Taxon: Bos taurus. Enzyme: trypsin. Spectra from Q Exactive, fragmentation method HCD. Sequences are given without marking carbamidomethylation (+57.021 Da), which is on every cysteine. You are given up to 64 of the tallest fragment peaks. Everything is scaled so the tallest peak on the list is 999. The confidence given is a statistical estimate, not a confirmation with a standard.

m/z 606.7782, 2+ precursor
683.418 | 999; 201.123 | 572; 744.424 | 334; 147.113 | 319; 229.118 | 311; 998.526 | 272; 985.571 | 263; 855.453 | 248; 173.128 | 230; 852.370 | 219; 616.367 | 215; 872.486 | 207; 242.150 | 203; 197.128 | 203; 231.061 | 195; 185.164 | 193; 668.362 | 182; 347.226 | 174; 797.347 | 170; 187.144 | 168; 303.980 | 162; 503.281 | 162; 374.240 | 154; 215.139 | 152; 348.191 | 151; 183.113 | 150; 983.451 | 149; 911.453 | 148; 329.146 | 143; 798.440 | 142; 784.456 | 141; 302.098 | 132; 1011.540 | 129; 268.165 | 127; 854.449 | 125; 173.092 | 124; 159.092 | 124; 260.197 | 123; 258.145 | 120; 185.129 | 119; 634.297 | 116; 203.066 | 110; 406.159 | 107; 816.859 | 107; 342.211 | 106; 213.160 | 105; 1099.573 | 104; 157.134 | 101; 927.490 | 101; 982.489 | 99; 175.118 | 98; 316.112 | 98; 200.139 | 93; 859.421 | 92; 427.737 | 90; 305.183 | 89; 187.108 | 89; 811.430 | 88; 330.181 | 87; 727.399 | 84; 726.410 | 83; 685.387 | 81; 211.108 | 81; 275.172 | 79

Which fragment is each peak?
| m/z | ion |
|---|---|
| 147.11 | y1 +K |
| 305.18 | y3 +SA |
| 668.36 | y6 +YTV |
| 854.45 | y7 +W |
| 911.45 | y8 +G |
| 982.49 | y9 +A |
| 231.06 | b2 +DD |
| 302.10 | b3 +A |
| 200.14 | y2-H2O |
| 201.12 | y2-NH3 |
| 203.07 | a2 |
| 159.09 | Imm-W |

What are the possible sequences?
DDAGWYTVSAK - secure

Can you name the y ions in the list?
y1, y3, y6, y7, y8 and y9.

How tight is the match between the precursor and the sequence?
Error -3.3 ppm vs. calculated m/z 606.7802.

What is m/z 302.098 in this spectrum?
m/z 302.098 is labelled b3, which refers to the first 3 residues (DDA), charge 1+.

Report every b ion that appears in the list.
b2 and b3.